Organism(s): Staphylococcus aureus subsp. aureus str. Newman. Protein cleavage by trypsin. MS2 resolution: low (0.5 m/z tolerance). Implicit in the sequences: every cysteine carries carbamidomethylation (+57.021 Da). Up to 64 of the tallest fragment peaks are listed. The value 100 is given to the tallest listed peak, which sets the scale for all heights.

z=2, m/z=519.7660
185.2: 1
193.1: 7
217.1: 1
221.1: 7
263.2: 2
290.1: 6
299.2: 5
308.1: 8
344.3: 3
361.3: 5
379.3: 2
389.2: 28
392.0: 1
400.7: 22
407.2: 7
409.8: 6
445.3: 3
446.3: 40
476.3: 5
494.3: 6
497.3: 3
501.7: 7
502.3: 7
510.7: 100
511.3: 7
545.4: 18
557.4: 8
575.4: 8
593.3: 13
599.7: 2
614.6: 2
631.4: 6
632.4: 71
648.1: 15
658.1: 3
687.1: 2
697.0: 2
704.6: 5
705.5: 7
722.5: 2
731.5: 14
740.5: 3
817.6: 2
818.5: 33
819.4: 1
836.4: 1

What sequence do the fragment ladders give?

For precursor m/z 519.7660 and charge 2+: neutral mass 1037.517 Da.

y ladder as read from the C-terminus, with water plus a proton (19.018) as the base:
y(n) 185.2: +166.2 = a gap, not read here
y(n) 299.2: +114.0 = N
y(n) 446.3: +147.1 = F
y(n) 545.4: +99.1 = V
y(n) 632.4: +87.0 = S
y(n) 731.5: +99.1 = V
y(n) 818.5: +87.0 = S
Delta (MH+ - last y): 220.0 = a gap, perhaps G + Y

b ions in order from the N-terminus, measured from a proton (1.007):
b2 221.1: +220.1 = a gap, perhaps G + Y
b3 308.1: +87.0 = S
b4 407.2: +99.1 = V
b5 494.3: +87.1 = S
b6 593.3: +99.0 = V
b7 740.5: +147.2 = F
Between the last b ion and the whole peptide (MH+ - H2O): 280.0 = a gap, not read here

Together the steps give [220.1]SVSVFN[166.2], with each open stretch written as its mass.

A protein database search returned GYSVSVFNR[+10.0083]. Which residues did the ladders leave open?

Gap 220.1 -> GY (220.085)
Gap 166.2 -> R[+10.0083] (166.109)
Its calculated mass is 1037.517 Da, and the precursor gives 1037.517.

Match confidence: 99%
Assigned peaks:
ion	m/z
y1	185.2
a2	193.1
b2	221.1
b3-H2O	290.1
y2	299.2
b3	308.1
a4	379.3
b4-H2O	389.2
y7-H2O++	400.7
b4	407.2
y7++	409.8
y3	446.3
b5-H2O	476.3
b5	494.3
precursor-H2O++	510.7
y4	545.4
b6-H2O	575.4
b6	593.3
y5	632.4
b7-H2O	722.5
y6	731.5
b7	740.5
y7	818.5
y7 isotope	819.4